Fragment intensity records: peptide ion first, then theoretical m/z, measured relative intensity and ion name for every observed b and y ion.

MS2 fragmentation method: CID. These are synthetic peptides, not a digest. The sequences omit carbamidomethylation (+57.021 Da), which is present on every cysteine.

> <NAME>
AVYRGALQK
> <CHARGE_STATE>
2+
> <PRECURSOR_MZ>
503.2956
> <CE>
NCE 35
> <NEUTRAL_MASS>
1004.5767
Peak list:
147.113/80 [y1]
171.113/60 [b2]
258.661/30 [y5^2+]
275.171/80 [y2]
309.672/20 [b6^2+]
334.176/10 [b3]
366.214/70 [b7^2+]
388.255/90 [y3]
418.243/270 [y7^2+]
430.243/60 [b8^2+]
459.293/50 [y4]
467.777/110 [y8^2+]
490.277/150 [b4]
516.314/110 [y5]
547.299/30 [b5]
618.336/310 [b6]
672.415/60 [y6]
731.420/940 [b7]
835.478/190 [y7]
859.478/1000 [b8]

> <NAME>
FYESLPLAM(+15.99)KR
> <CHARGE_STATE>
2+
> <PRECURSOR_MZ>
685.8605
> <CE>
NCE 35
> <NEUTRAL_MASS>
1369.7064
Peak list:
311.139/70 [b2]
366.215/20 [y6^2+]
440.182/50 [b3]
450.249/20 [y3]
466.273/40 [y8^2+]
521.286/40 [y4]
527.214/50 [b4]
530.795/120 [y9^2+]
612.326/140 [y10^2+]
634.370/30 [y5]
640.298/100 [b5]
731.423/1000 [y6]
844.507/80 [y7]
931.539/140 [y8]
1060.582/110 [y9]
1196.602/10 [b10]

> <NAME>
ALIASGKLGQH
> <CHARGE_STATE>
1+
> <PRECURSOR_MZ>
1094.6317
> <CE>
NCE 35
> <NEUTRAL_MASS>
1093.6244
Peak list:
341.157/20 [y3]
369.250/20 [b4]
454.241/60 [y4]
456.282/30 [b5]
513.303/60 [b6]
582.336/70 [y5]
639.357/150 [y6]
641.398/160 [b7]
726.389/310 [y7]
754.482/720 [b8]
797.426/270 [y8]
811.504/210 [b9]
910.510/120 [y9]
939.562/1000 [b10]
1023.595/20 [y10]

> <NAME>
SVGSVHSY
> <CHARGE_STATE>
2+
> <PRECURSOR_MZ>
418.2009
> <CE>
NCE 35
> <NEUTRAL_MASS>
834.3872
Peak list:
187.108/310 [b2]
244.129/10 [b3]
269.113/10 [y2]
331.161/20 [b4]
406.172/10 [y3]
505.241/30 [y4]
592.273/20 [y5]
649.294/1000 [y6]

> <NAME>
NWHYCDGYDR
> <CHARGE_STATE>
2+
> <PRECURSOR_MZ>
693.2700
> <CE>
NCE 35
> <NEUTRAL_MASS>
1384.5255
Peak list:
301.130/60 [b2]
438.188/100 [b3]
510.231/190 [y4]
543.209/1000 [y8^2+]
601.252/60 [b4]
606.214/30 [b9^2+]
625.258/40 [y5]
636.249/110 [y9^2+]
761.282/20 [b5]
785.288/180 [y6]
876.309/130 [b6]
948.352/380 [y7]
1085.411/240 [y8]
1096.394/10 [b8]
1211.421/60 [b9]

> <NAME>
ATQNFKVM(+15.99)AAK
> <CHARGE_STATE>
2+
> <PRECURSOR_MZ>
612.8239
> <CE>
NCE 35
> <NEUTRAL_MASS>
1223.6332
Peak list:
218.150/125 [y2]
289.187/232 [y3]
301.151/36 [b3]
345.682/36 [b6^2+]
405.731/18 [y7^2+]
415.194/161 [b4]
436.222/447 [y4]
462.752/196 [y8^2+]
468.734/18 [b8^2+]
504.253/54 [b9^2+]
526.781/1000 [y9^2+]
535.291/679 [y5]
539.771/107 [b10^2+]
562.262/482 [b5]
577.305/732 [y10^2+]
663.386/750 [y6]
690.357/71 [b6]
789.425/303 [b7]
810.454/661 [y7]
924.497/857 [y8]
936.461/161 [b8]
1007.498/143 [b9]
1052.556/179 [y9]
1078.535/393 [b10]

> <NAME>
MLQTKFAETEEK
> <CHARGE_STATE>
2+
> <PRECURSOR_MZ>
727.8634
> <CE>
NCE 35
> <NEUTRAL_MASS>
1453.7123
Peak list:
245.132/60 [b2]
276.155/130 [y2]
353.666/20 [y6^2+]
373.190/130 [b3]
405.198/30 [y3]
410.723/10 [b7^2+]
427.201/70 [y7^2+]
474.238/120 [b4]
475.244/30 [b8^2+]
491.248/20 [y8^2+]
506.246/310 [y4]
525.768/30 [b9^2+]
541.772/20 [y9^2+]
590.289/20 [b10^2+]
602.333/60 [b5]
605.801/250 [y10^2+]
635.288/200 [y5]
662.343/280 [y11^2+]
706.325/420 [y6]
749.401/130 [b6]
820.439/90 [b7]
853.394/1000 [y7]
949.481/230 [b8]
981.489/320 [y8]
1050.529/50 [b9]
1082.536/520 [y9]
1179.571/210 [b10]
1210.595/150 [y10]
1308.614/120 [b11]
1323.679/20 [y11]

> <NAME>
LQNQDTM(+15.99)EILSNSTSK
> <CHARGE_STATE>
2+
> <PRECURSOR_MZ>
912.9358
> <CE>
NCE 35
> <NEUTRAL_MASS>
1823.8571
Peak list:
335.193/60 [y3]
356.193/40 [b3]
422.225/170 [y4]
425.237/10 [y8^2+]
484.251/90 [b4]
536.267/170 [y5]
599.278/120 [b5]
613.800/10 [y11^2+]
623.299/920 [y6]
700.326/70 [b6]
735.343/70 [y13^2+]
736.384/1000 [y7]
792.365/640 [y14^2+]
847.361/120 [b7]
849.468/350 [y8]
856.394/110 [y15^2+]
976.404/70 [b8]
978.510/260 [y9]
1089.488/370 [b9]
1125.546/190 [y10]
1202.572/400 [b10]
1226.593/390 [y11]
1289.604/90 [b11]
1341.620/450 [y12]
1403.647/80 [b12]
1469.679/190 [y13]
1490.679/20 [b13]
1583.722/330 [y14]
1591.727/30 [b14]
1678.759/10 [b15]

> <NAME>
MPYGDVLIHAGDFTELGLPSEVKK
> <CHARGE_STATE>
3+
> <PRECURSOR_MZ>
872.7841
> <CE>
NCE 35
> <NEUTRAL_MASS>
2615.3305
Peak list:
275.208/20 [y2]
295.679/20 [y5^2+]
344.205/40 [y6^2+]
374.276/80 [y3]
392.164/100 [b3]
400.747/20 [y7^2+]
429.258/40 [y8^2+]
449.185/40 [b4]
485.800/210 [y9^2+]
503.319/40 [y4]
513.758/80 [b9^2+]
549.276/160 [b10^2+]
550.322/50 [y10^2+]
564.212/100 [b5]
577.787/10 [b11^2+]
590.351/50 [y5]
600.845/50 [y11^2+]
635.300/230 [b12^2+]
663.281/90 [b6]
674.380/180 [y12^2+]
687.404/990 [y6]
708.834/70 [b13^2+]
731.893/50 [y13^2+]
759.358/190 [b14^2+]
760.404/180 [y14^2+]
776.365/120 [b7]
795.922/270 [y15^2+]
800.488/330 [y7]
823.880/390 [b15^2+]
857.509/1000 [y8]
864.452/300 [y16^2+]
880.422/40 [b16^2+]
889.449/100 [b8]
908.932/170 [b17^2+]
920.994/180 [y17^2+]
965.474/160 [b18^2+]
970.593/340 [y9]
977.536/420 [y18^2+]
1014.001/40 [b19^2+]
1026.508/490 [b9]
1057.517/30 [b20^2+]
1084.583/230 [y20^2+]
1097.545/110 [b10]
1099.636/260 [y10]
1113.094/670 [y21^2+]
1122.038/80 [b21^2+]
1154.566/60 [b11]
1171.572/70 [b22^2+]
1194.626/920 [y22^2+]
1200.683/200 [y11]
1235.620/50 [b23^2+]
1243.152/630 [y23^2+]
1269.593/90 [b12]
1347.752/120 [y12]
1416.662/40 [b13]
1462.779/20 [y13]
1517.709/20 [b14]
1519.800/70 [y14]
1590.837/50 [y15]
1646.752/20 [b15]
1727.896/20 [y16]
1929.942/20 [b18]

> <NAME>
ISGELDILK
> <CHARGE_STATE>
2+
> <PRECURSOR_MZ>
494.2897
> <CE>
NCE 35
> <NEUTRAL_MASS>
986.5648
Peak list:
147.113/10 [y1]
201.123/280 [b2]
260.197/30 [y2]
373.281/40 [y3]
387.187/70 [b4]
394.232/20 [y7^2+]
437.748/30 [y8^2+]
488.308/80 [y4]
601.392/160 [y5]
615.298/30 [b6]
728.383/20 [b7]
730.435/50 [y6]
787.456/1000 [y7]
841.467/40 [b8]
874.488/460 [y8]